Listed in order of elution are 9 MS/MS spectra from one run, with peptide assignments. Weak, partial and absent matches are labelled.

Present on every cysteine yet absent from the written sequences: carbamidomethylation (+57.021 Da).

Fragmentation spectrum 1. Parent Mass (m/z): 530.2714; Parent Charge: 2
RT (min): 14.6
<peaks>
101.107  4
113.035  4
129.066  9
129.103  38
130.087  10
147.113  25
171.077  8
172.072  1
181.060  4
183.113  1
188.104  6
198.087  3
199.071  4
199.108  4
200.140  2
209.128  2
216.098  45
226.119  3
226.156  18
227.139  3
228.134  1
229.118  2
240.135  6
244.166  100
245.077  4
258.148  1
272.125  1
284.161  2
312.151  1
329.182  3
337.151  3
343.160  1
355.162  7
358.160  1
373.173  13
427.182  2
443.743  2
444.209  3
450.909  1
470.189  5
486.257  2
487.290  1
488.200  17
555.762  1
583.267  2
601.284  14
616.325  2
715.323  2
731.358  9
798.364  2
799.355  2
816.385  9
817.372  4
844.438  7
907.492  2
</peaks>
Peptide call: TNIDEKDPK, confident, 99%
Modifications: none
Peak identities:
147.113	y1
244.166	y2
487.290	y4
616.325	y5
731.358	y6
844.438	y7
216.098	b2
329.182	b3
444.209	b4
816.385	b7
129.103	y1-H2O
130.087	y1-NH3
226.156	y2-H2O
227.139	y2-NH3
198.087	b2-H2O
199.071	b2-NH3
427.182	b4-NH3
798.364	b7-H2O
799.355	b7-NH3
188.104	a2
200.140	internal NI-CO
228.134	internal NI
229.118	internal ID
245.077	internal DE
343.160	internal NID
355.162	internal DEK-H2O
358.160	internal IDE
373.173	internal DEK
486.257	internal IDEK
488.200	internal DEKD
101.107	K immonium

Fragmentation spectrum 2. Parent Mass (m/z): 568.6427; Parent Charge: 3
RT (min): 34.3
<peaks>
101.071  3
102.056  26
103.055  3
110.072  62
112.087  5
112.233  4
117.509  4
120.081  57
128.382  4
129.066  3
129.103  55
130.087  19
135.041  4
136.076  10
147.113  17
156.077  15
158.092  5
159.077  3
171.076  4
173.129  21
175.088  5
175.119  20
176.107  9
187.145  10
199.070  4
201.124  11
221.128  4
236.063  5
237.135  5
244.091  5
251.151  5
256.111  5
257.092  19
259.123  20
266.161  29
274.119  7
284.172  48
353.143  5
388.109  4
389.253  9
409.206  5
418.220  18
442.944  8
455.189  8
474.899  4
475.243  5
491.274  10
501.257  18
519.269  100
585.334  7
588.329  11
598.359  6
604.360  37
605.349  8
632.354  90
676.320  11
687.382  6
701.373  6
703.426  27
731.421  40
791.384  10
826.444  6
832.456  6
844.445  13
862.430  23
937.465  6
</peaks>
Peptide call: RFNTLVEGTTSTIHK, confident, 99%
Modifications: none
Peak identities:
147.113	y1
284.172	y2
585.334	y5
844.445	y8
418.220	b3
519.269	b4
632.354	b5
731.421	b6
129.103	y1-H2O
130.087	y1-NH3
266.161	y2-H2O
826.444	y8-H2O
501.257	b4-H2O
491.274	a4
604.360	a5
703.426	a6
159.077	internal GT
251.151	internal IH
102.056	E immonium
110.072	H immonium
112.087	R-NH3 immonium
120.081	F immonium

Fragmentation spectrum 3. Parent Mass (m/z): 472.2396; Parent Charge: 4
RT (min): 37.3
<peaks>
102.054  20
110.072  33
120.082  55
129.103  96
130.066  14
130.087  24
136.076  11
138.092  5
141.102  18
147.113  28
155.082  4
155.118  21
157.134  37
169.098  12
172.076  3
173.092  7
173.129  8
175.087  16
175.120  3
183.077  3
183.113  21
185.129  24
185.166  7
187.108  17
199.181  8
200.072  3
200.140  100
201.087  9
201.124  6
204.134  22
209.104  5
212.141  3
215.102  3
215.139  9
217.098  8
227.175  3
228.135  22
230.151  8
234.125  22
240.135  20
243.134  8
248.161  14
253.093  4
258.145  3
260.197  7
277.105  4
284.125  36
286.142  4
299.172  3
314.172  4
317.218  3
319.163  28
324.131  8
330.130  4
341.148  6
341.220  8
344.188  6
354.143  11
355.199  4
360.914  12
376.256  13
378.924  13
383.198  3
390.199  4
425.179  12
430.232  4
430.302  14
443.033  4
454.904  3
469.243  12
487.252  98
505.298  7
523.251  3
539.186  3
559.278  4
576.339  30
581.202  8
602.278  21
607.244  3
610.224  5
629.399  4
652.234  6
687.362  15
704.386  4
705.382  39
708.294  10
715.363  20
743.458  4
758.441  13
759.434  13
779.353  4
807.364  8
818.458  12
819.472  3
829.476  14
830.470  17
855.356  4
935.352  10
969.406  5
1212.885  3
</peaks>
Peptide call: NFTDHAPADVIEAEKTK, confident, 99%
Modifications: none
Peak identities:
147.113	y1
248.161	y2
376.256	y3
505.298	y4
576.339	y5
705.382	y6
818.458	y7
969.406	b9
129.103	y1-H2O
130.087	y1-NH3
230.151	y2-H2O
687.362	y6-H2O
344.188	y6-H2O++
234.125	a2
240.135	internal APA
284.125	internal PAD
286.142	internal ADV
324.131	internal DHA
330.130	internal EAE
354.143	internal TDH
425.179	internal TDHA
430.232	internal AEKT
102.054	E immonium
110.072	H immonium
120.082	F immonium
Further peaks fit a co-eluting peptide: LAEANLALK (2+, m/z 471.79): b2 185.129, y2 260.197, b3 314.172, y6 629.399, y7 758.441, y8 829.476

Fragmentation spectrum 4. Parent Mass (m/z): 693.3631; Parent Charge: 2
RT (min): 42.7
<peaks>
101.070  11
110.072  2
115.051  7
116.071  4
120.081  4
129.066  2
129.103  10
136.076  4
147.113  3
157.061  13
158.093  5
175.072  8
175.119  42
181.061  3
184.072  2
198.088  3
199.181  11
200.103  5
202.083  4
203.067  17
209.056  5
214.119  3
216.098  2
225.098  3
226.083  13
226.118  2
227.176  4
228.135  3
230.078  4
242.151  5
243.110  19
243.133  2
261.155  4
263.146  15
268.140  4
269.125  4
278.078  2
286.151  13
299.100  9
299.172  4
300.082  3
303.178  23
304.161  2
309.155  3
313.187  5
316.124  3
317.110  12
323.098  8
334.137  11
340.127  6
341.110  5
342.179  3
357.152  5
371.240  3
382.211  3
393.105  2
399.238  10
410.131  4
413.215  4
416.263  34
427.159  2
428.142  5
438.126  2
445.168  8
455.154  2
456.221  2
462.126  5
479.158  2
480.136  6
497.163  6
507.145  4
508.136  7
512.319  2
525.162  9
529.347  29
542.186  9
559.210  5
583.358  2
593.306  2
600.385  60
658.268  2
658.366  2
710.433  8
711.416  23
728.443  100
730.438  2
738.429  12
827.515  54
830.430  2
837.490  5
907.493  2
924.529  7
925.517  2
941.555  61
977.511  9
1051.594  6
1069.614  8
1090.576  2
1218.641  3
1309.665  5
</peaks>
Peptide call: SDNQNVQALLQR, confident, 99%
Modifications: none
Peak identities:
175.119	y1
303.178	y2
416.263	y3
529.347	y4
600.385	y5
728.443	y6
827.515	y7
941.555	y8
1069.614	y9
203.067	b2
317.110	b3
445.168	b4
559.210	b5
158.093	y1-NH3
286.151	y2-NH3
399.238	y3-NH3
512.319	y4-NH3
583.358	y5-NH3
711.416	y6-NH3
924.529	y8-NH3
299.100	b3-H2O
300.082	b3-NH3
427.159	b4-H2O
428.142	b4-NH3
542.186	b5-NH3
175.072	a2
199.181	internal LL-CO
200.103	internal QA
202.083	internal DN-CO
214.119	internal NV
227.176	internal LL
228.135	internal VQ
230.078	internal DN
242.151	internal LQ
243.110	internal NQ
299.172	internal VQA
313.187	internal QAL
342.179	internal QNV
357.152	internal NQN
413.215	internal NVQA
456.221	internal NQNV
101.070	Q immonium

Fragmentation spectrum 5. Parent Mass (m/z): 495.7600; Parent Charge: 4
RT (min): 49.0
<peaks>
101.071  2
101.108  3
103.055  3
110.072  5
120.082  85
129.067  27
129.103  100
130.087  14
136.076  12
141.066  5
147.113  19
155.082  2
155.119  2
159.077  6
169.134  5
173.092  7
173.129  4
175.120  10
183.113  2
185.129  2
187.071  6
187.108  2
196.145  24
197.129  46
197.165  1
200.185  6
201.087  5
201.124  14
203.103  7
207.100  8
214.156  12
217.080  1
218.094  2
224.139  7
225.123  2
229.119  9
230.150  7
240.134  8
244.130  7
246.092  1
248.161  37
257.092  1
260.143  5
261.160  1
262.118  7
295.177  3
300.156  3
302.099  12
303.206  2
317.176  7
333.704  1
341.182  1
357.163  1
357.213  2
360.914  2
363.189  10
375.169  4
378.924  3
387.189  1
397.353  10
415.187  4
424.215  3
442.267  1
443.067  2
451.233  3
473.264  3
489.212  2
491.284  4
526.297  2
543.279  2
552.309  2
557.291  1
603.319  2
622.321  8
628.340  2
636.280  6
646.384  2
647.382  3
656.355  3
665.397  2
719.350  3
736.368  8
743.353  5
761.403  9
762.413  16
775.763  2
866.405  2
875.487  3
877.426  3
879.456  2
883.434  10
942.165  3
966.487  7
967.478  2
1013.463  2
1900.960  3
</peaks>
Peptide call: QIAEKLDADIFNMKDTK, fairly confident, 90%
Modifications: none
Peak identities:
147.113	y1
248.161	y2
363.189	y3
491.284	y4
622.321	y5
736.368	y6
883.434	y7
129.103	y1-H2O
130.087	y1-NH3
230.150	y2-H2O
173.092	y3-H2O++
866.405	y7-NH3
224.139	b2-H2O
225.123	b2-NH3
295.177	b3-H2O
424.215	b4-H2O
665.397	b6-H2O
966.487	b9-H2O
967.478	b9-NH3
101.071	a1
214.156	a2
300.156	internal LDA
302.099	internal DAD
357.213	internal KLD
375.169	internal MKD
442.267	internal IAEK
489.212	internal NMKD
101.108	K immonium
120.082	F immonium

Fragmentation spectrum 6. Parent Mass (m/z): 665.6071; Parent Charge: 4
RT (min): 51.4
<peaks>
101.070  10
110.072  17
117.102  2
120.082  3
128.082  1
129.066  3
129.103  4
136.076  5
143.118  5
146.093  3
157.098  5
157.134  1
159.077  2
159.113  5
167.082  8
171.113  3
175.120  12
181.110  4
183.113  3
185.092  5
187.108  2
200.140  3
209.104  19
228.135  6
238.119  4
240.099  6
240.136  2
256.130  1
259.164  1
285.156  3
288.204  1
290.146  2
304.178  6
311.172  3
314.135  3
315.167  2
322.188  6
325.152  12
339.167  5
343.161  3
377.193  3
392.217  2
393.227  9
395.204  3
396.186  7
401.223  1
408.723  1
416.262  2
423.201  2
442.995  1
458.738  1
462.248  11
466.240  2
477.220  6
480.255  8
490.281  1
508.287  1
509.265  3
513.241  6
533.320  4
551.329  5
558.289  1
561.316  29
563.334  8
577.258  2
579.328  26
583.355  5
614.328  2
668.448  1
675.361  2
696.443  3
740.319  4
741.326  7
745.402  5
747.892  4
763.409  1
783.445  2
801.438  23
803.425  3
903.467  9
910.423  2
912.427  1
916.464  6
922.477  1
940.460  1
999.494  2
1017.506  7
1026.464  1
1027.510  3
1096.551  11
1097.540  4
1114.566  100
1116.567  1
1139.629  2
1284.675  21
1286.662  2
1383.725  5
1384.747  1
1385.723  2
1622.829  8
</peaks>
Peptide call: HALASVPSASVQQVGLPTDHTFQIR, confident, 99%
Modifications: none
Peak identities:
175.120	y1
288.204	y2
416.262	y3
563.334	y4
801.438	y6
401.223	y6++
916.464	y7
458.738	y7++
1017.506	y8
509.265	y8++
1114.566	y9
614.328	y10++
1284.675	y11
1383.725	y12
209.104	b2
322.188	b3
393.227	b4
480.255	b5
579.328	b6
763.409	b8
392.217	y6-H2O++
999.494	y8-H2O
1096.551	y9-H2O
1097.540	y9-NH3
747.892	y13-NH3++
1622.829	y14-NH3
304.178	b3-H2O
462.248	b5-H2O
561.316	b6-H2O
745.402	b8-H2O
408.723	b9-H2O++
903.467	b10-H2O
181.110	a2
551.329	a6
129.103	internal VG-CO
143.118	internal GL-CO
157.098	internal VG
159.077	internal AS
159.113	internal SV-CO
167.082	internal PS-H2O
171.113	internal GL
185.092	internal PS
187.108	internal SV
200.140	internal VQ-CO
228.135	internal VQ
238.119	internal PSA-H2O
256.130	internal PSA
285.156	internal QVG
314.135	internal PTD
315.167	internal SVQ
343.161	internal PSAS
101.070	Q immonium
110.072	H immonium
120.082	F immonium
Further peaks fit a co-eluting peptide: IRELAVQASNGIYSAEDR (3+, m/z 664.68): y2 290.146, y5 577.258, b5 583.355, y6 740.319, y8 910.423

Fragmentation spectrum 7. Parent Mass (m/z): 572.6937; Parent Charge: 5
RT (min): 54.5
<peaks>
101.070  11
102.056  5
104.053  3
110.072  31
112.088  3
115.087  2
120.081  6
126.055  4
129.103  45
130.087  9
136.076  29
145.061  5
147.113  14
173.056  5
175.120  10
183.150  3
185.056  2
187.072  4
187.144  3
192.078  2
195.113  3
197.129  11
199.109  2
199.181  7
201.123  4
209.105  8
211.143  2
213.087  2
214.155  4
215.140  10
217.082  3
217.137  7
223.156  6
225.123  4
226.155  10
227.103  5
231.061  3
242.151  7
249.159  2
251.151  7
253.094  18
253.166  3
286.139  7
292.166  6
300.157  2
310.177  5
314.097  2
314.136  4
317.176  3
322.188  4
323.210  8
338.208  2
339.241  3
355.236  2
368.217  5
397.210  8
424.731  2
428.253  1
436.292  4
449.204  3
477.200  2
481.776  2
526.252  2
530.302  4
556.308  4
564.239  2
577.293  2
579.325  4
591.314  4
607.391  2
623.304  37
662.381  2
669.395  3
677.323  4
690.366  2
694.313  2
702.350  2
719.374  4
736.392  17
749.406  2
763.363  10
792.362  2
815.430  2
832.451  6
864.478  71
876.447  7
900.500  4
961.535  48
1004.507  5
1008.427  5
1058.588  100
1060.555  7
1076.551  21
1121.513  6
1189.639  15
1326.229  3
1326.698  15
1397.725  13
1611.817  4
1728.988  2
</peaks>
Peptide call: ELLLREYDDTDVAHLPDERYQLR, fairly confident, 90%
Modifications: none
Peak identities:
175.120	y1
579.325	y4
368.217	y5++
864.478	y6
1076.551	y8
1189.639	y9
397.210	y9+++
1326.698	y10
1397.725	y11
1611.817	y13
690.366	y11-H2O++
225.123	b2-H2O
338.208	b3-H2O
607.391	b5-H2O
900.500	b7-NH3
102.056	a1
215.140	a2
322.188	internal AHL
564.239	internal REYD
101.070	Q immonium
110.072	H immonium
112.088	R-NH3 immonium
136.076	Y immonium
Further peaks fit a co-eluting peptide: GDIYKGELQLIPPKLPESYK (4+, m/z 572.82): y1 147.113, b2 173.056, b3 286.139, y2 310.177, b4 449.204, y4 526.252, y5 623.304, y6 736.392, b7 763.363, b8 876.447, y8 961.535, b9 1004.507, y9 1058.588

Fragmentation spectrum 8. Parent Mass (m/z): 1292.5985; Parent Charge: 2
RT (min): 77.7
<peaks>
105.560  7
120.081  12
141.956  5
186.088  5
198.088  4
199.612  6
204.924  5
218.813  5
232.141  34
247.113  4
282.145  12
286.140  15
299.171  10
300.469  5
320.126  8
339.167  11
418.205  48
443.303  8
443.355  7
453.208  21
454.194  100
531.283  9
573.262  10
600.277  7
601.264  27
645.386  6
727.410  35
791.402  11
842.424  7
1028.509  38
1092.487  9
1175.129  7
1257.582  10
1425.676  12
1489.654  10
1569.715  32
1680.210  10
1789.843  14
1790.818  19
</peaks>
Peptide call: QGLGDFIGYSGPAGGDWDM(+15.99)LIGEGR, fairly confident, 90%
Modifications: oxidation on M19
Peak identities:
232.141	y2
418.205	y4
531.283	y5
791.402	y7
1489.654	y14
186.088	b2
299.171	b3
727.410	y7-CH4SO
1028.509	y9-CH4SO
1257.582	y12-CH4SO
1425.676	y14-CH4SO
282.145	b3-NH3
339.167	b4-NH3
453.208	b5-H2O
454.194	b5-NH3
600.277	b6-H2O
601.264	b6-NH3
286.140	internal LGD
320.126	internal GDF
120.081	F immonium

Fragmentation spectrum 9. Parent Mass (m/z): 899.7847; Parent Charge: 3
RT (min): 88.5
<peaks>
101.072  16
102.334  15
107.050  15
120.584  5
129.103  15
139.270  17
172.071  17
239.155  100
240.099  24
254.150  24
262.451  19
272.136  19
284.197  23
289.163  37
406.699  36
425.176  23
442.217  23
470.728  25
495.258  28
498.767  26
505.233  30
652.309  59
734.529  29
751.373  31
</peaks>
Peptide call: QQIAEGNAAGALASLEQFFVFSENR, tentative, 60%
Peak identities:
289.163	y2
505.233	y4
652.309	y5
751.373	y6
272.136	y2-NH3
240.099	b2-NH3
101.072	a1

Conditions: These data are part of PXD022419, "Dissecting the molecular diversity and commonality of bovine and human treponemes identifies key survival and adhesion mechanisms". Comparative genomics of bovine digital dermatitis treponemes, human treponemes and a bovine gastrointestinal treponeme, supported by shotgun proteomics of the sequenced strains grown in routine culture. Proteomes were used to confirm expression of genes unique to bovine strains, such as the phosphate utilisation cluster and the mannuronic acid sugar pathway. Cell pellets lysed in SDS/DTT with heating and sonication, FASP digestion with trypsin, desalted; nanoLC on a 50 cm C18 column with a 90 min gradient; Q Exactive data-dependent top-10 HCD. Sample details: material: cell pellet. The digestion used trypsin. What were the spectra measured on? Q Exactive.